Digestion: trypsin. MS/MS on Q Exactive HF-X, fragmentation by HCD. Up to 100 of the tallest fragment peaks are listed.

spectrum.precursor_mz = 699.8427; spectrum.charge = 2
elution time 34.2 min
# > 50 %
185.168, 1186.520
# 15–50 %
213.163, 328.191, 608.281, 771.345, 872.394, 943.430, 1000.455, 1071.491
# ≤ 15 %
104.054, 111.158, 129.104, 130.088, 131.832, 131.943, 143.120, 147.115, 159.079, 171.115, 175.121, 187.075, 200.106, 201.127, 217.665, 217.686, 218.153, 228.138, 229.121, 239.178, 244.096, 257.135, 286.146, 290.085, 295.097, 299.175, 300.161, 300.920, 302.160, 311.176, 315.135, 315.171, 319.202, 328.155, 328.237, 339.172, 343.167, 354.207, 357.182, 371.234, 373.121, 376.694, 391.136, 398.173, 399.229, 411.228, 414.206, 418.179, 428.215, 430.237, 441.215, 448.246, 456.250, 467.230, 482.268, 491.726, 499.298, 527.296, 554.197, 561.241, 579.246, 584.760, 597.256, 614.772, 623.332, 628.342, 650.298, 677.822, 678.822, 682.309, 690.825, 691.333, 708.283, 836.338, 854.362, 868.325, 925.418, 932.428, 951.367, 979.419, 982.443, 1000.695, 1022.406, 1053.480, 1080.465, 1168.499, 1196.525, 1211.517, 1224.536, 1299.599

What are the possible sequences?
VLDAGATYC(+57.02)ETAK (prob. 0.99)

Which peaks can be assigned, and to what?
y1 +K at 147.115 | y2 +A at 218.153 | y3 +T at 319.202 | y4 +E at 448.246 | y5 +C(+57.02) at 608.281 | y6 +Y at 771.345 | y7 +T at 872.394 | y8 +A at 943.430 | y9 +G at 1000.455 | y10 +A at 1071.491 | y11 +D at 1186.520 | y12 +L at 1299.599 | b2 +VL at 213.163 | b3 +D at 328.191 | b4 +A at 399.229 | b5 +G at 456.250 | b7 +AT at 628.342 | y1-H2O at 129.104 | y1-NH3 at 130.088 | y2-NH3 at 201.127 | y4-H2O at 430.237 | y8-H2O at 925.418 | y9-H2O at 982.443 | y9-H2O++ at 491.726 | y10-H2O at 1053.480 | y11-H2O at 1168.499 | y11-H2O++ at 584.760 | a2 at 185.168 | a4 at 371.234 | p-NH3++ at 691.333 | internal DA-CO at 159.079 | internal DA at 187.075 | internal AGA at 200.106 | internal LD at 229.121 | internal DAG at 244.096 | internal C(+57.02)E at 290.085 | internal LDA at 300.161 | internal DAGA at 315.135 | internal LDAG at 357.182 | internal C(+57.02)ET-H2O at 373.121 | internal C(+57.02)ET at 391.136 | internal TYC(+57.02)E at 554.197
Probable second peptide in the scan: GLMTDEERYER [z=2] - b2 at 171.115 | y1 at 175.121 | b3 at 302.160 | y3 at 467.230 | y4 at 623.332 | b8 at 932.428 | b10 at 1224.536